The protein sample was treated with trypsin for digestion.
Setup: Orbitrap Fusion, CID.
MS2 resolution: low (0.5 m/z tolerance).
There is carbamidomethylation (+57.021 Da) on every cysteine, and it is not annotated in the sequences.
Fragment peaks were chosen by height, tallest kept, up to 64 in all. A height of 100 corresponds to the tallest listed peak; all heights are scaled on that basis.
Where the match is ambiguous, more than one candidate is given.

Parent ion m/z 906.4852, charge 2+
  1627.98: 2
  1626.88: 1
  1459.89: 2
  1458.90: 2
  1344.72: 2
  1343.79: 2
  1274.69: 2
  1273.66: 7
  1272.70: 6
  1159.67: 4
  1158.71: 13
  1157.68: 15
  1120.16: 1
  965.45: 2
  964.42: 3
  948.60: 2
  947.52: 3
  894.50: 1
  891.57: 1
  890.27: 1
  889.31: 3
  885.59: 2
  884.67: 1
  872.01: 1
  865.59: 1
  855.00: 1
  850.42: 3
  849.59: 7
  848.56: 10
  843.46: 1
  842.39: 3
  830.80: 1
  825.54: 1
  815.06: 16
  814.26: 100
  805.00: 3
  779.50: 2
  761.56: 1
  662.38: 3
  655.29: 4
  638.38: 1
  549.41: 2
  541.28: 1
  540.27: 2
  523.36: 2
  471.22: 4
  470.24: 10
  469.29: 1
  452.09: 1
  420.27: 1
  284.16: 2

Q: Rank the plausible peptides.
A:
#1 NAPADADPLVSVLETTAK (confidence 99%)

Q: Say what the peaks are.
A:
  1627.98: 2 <?>
  1626.88: 1 <?>
  1459.89: 2 <?>
  1458.90: 2 <?>
  1344.72: 2 <?>
  1343.79: 2 <?>
  1274.69: 2 <?>
  1273.66: 7 <?>
  1272.70: 6 <y12+>
  1159.67: 4 <?>
  1158.71: 13 <y11+ 13C>
  1157.68: 15 <y11+>
  1120.16: 1 <?>
  965.45: 2 <b10+ 13C>
  964.42: 3 <b10+>
  948.60: 2 <?>
  947.52: 3 <?>
  894.50: 1 <?>
  891.57: 1 <?>
  890.27: 1 <?>
  889.31: 3 <?>
  885.59: 2 <?>
  884.67: 1 <?>
  872.01: 1 <?>
  865.59: 1 <?>
  855.00: 1 <?>
  850.42: 3 <?>
  849.59: 7 <?>
  848.56: 10 <y8+>
  843.46: 1 <?>
  842.39: 3 <?>
  830.80: 1 <?>
  825.54: 1 <?>
  815.06: 16 <?>
  814.26: 100 <y16++>
  805.00: 3 <y16-H2O++>
  779.50: 2 <?>
  761.56: 1 <?>
  662.38: 3 <y6+>
  655.29: 4 <b7+>
  638.38: 1 <?>
  549.41: 2 <?>
  541.28: 1 <?>
  540.27: 2 <b6+>
  523.36: 2 <?>
  471.22: 4 <?>
  470.24: 10 <?>
  469.29: 1 <?>
  452.09: 1 <?>
  420.27: 1 <y4+>
  284.16: 2 <?>

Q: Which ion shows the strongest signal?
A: The peak at m/z 814.26 is assigned to y16++, which represents the last 16 residues (PADADPLVSVLETTAK), charge 2+.

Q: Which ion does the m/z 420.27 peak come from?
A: The signal at m/z 420.27 is annotated y4+: the last 4 residues (TTAK), charge 1+.

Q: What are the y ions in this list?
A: y4, y6, y8, y11, y12 and y16.

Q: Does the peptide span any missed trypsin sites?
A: None present.